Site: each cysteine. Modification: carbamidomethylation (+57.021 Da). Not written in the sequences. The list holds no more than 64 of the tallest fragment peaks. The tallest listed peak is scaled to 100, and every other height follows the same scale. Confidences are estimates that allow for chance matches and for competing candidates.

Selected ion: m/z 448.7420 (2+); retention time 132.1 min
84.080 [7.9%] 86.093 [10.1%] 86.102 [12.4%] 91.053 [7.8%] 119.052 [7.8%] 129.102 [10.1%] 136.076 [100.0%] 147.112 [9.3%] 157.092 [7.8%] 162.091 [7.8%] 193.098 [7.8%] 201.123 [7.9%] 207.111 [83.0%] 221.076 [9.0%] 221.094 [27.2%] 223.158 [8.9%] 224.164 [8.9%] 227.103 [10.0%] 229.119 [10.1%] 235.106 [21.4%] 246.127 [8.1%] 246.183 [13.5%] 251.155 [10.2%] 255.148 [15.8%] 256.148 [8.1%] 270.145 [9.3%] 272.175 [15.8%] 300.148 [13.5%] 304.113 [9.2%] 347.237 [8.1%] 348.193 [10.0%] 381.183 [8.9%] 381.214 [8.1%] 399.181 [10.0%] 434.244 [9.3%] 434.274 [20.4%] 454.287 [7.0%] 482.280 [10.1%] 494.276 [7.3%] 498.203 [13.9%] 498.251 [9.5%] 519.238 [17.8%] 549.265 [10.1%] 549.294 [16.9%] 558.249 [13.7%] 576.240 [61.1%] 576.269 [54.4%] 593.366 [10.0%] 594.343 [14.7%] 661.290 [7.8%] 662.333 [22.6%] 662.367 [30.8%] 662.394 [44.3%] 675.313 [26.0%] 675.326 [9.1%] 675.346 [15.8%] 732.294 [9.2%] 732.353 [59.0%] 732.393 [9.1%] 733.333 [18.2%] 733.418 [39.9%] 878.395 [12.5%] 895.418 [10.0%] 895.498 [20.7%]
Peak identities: 84.080 (imm K-NH3), 129.102 (y1-H2O), 136.076 (imm Y), 147.112 (y1), 207.111 (a2), 235.106 (b2), 246.183 (y2), 304.113 (internal DST), 347.237 (y3), 348.193 (b3), 434.274 (y4), 549.294 (y5), 662.367 (y6), 732.353 (b7-H2O), 733.418 (y7)
Interpretation: YALDSTVK, 0.99
Modified residues: none | Elemental formula: C40H65N9O14 | Calculated monoisotopic mass: 895.4651 Da | Mass error: +4.8 ppm | Share of listed intensity explained: 39% | Bonds covered: 7 of 7 | Precursor neutral mass: 895.469 Da | Order not fixed by the main ion series: none

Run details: Organism of origin: Xenopus laevis. Protease for the digest: trypsin.